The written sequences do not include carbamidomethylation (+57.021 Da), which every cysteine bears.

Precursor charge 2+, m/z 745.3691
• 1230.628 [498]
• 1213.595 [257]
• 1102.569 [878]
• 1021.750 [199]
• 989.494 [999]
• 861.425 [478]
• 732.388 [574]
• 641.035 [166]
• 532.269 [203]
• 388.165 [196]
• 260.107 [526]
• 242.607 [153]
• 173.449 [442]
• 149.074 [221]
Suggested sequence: MQQLQESLLRDE
Posterior probability: 0.99
Molecular formula: C61H104N18O23S
Monoisotopic mass: 1488.7242 Da
Error: -0.4 ppm
Species: Homo sapiens
Termini: one end was not made by the enzyme
Order not shown by the fragments: M1-Q2, S7-L8, L9-E12
What each peak is:
260.107	b2
388.165	b3
532.269	y4
732.388	y6
861.425	y7
989.494	y8
1102.569	y9
1213.595	y10-NH3
1230.628	y10

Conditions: Sample origin: Homo sapiens. Conditions of this sample: strain: HepG2; material: cell lysate; extract: anti-Flag pull-down; time: 24 h after adenovirus. For digestion, trypsin was used. Setup: Orbitrap Fusion, HCD.